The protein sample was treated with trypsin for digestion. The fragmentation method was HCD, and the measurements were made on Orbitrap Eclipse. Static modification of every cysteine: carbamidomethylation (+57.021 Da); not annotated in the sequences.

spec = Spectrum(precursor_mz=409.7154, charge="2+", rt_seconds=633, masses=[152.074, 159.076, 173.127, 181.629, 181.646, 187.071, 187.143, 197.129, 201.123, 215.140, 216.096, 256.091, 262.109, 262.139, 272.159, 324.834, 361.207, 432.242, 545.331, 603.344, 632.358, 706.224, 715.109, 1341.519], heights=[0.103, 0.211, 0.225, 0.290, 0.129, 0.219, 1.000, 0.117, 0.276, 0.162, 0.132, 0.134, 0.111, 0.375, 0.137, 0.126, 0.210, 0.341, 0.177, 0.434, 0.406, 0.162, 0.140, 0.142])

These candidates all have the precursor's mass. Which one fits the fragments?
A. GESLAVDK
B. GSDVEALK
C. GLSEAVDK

Choice A (GESLAVDK). Matched ions (b and y): 6 for A, 0 for B and 3 for C.

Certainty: firm, 99%
Peak annotations:
y2: 262.139
y3: 361.207
y4: 432.242
y5: 545.331
y6: 632.358
b2: 187.071
b3-H2O: 256.091
a2: 159.076
int. SLA: 272.159